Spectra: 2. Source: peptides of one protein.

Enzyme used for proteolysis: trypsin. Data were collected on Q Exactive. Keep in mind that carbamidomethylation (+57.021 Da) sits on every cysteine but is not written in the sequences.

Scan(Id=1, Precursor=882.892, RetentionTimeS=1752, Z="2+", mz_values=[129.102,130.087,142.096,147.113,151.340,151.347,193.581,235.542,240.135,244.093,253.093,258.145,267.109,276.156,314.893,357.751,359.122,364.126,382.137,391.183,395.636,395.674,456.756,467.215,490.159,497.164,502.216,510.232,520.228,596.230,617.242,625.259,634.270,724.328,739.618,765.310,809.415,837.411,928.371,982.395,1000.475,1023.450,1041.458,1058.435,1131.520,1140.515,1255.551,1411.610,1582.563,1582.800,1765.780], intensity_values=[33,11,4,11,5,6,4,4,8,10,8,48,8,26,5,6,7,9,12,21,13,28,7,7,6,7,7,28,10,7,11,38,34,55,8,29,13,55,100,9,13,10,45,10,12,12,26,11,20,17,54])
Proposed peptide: KDEHDVIYMNEDEK [99%]
What each peak is:
129.102: y1-H2O
130.087: y1-NH3
147.113: y1
244.093: int(NE)
253.093: int(HD)
258.145: y2-H2O
267.109: int(EH)
276.156: y2
359.122: int(NED)
364.126: int(DEH-H2O)
382.137: int(DEH)
391.183: y3
490.159: int(MNED)
497.164: int(DEHD)
502.216: y4-H2O
510.232: b4
520.228: y4
617.242: y5-NH3
625.259: b5
634.270: y5
724.328: b6
765.310: y6
809.415: a7
837.411: b7
928.371: y7
1000.475: b8
1023.450: y8-H2O
1041.458: y8
1131.520: b9
1255.551: y10

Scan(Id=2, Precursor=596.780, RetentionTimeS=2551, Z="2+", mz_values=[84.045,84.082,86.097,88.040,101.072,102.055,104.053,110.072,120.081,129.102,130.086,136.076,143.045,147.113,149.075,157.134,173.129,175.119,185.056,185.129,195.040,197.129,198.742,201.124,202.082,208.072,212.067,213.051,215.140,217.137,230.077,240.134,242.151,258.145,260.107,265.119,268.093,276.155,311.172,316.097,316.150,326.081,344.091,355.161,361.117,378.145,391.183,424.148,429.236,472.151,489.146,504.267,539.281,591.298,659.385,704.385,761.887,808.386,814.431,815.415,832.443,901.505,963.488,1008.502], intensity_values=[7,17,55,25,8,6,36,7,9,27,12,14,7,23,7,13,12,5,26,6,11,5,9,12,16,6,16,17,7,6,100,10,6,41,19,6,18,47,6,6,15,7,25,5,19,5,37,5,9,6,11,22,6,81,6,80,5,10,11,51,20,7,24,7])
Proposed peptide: DNMQLSLDEK [99%]
What each peak is:
84.045: E-H2O immonium
84.082: K-NH3 immonium
86.097: L/I immonium
88.040: a1
101.072: Q immonium
102.055: E immonium
104.053: M immonium
129.102: y1-H2O
130.086: y1-NH3
147.113: y1
173.129: int(LS-CO)
201.124: int(LS)
202.082: a2
212.067: b2-H2O
213.051: b2-NH3
230.077: b2
242.151: int(QL)
258.145: y2-H2O
260.107: int(MQ)
276.155: y2
316.150: int(SLD)
344.091: b3-NH3
361.117: b3
391.183: y3
429.236: int(LSLD)
472.151: b4-NH3
504.267: y4
591.298: y5
704.385: y6
814.431: y7-H2O
815.415: y7-NH3
832.443: y7
963.488: y8

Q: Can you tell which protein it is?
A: Protein translocase subunit SecA (secA, A0AAE6M922, Treponema phagedenis).

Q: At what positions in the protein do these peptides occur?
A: DNMQLSLDEK (190-199), KDEHDVIYMNEDEK (428-441).

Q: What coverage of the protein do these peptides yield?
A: The coverage comes to 24 of 916 residues, or 3%.